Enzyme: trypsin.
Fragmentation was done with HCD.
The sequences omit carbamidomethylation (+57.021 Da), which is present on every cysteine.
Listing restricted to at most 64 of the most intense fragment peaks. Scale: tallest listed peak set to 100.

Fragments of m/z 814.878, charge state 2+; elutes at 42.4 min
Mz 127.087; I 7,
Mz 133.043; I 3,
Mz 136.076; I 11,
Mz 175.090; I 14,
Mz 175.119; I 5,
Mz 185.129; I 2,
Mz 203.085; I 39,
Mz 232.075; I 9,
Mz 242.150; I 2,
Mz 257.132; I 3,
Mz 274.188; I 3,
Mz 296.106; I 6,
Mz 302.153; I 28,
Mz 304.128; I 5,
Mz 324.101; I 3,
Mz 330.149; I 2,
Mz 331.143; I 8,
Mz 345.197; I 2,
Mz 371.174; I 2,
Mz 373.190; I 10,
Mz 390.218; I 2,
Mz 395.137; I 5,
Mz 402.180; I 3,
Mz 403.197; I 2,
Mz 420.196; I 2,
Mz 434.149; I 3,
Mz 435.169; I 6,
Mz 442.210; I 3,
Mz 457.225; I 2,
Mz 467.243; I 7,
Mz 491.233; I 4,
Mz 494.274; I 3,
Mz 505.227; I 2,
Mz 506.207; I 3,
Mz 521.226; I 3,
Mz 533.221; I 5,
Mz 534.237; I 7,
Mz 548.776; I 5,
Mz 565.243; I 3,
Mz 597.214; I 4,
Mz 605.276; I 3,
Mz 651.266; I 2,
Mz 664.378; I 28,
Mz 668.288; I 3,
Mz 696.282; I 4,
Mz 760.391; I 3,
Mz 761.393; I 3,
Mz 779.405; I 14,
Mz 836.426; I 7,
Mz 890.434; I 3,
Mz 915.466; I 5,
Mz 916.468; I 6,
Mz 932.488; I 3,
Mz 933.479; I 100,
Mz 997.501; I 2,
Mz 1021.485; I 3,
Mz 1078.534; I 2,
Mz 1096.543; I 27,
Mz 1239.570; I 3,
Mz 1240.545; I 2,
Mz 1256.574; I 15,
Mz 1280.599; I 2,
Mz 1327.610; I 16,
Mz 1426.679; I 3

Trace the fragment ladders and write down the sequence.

The precursor is at m/z 814.878, its charge is 2+, and its neutral mass is 1627.741 Da.

Stepping through the y ions from the C-terminus, beginning from water plus a proton (19.018):
y1 175.119: +156.101 = R
y2 274.188: +99.069 = V
y4 494.274: +220.086 = a gap (could be G + Y, in either order)
y6 664.378: +170.104 = a gap (could be A + V, or G + L/I, in either order)
y7 779.405: +115.027 = a gap consistent with D
y8 836.426: +57.021 = G
y9 933.479: +97.053 = P
y10 1096.543: +163.064 = Y
y11 1256.574: +160.031 = C(+57.02)
y12 1327.610: +71.036 = A
y13 1426.679: +99.069 = V
Subtract the last y ion from the whole peptide (MH+): 202.07 = a gap (could be A + M, or D + S, in either order)

b series from the N-terminal end, starting value H+ (1.007):
b2 203.085: +202.078 = a gap (could be A + M, or D + S, or T + T, in either order)
b3 302.153: +99.068 = V
b4 373.190: +71.037 = A
b5 533.221: +160.031 = C(+57.02)
b6 696.282: +163.061 = Y

These steps get as far as (202.078 Da)VACYPG(115.027 Da)(170.104 Da)(220.086 Da)VR, leaving the gaps open.

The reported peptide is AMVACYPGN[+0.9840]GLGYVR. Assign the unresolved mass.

Gap 202.078 -> AM (202.078)
Gap 115.027 -> N[+0.9840] (115.027)
Gap 170.104 -> GL (170.106)
Gap 220.086 -> GY (220.085)
The peptide's calculated mass is 1627.749 Da.

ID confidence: 0.90
Assigned peaks: 933.48 [y9], 203.09 [b2], 664.38 [y6], 302.15 [b3], 1096.54 [y10], 1327.61 [y12], 1256.57 [y11], 175.09 [a2], 779.41 [y7], 136.08 [imm(Y)], 373.19 [b4], 232.08 [AC internal], 331.14 [VAC internal], 836.43 [y8], 467.24 [y9²⁺], 296.11 [CY-CO internal], 175.12 [y1], 533.22 [b5], 395.14 [ACY internal], 548.78 [y10²⁺], 696.28 [b6], 494.27 [y4], 133.04 [imm(C(cam))], 324.10 [CY internal], 1426.68 [y13], 668.29 [a6], 274.19 [y2], 345.20 [a4], 505.23 [a5]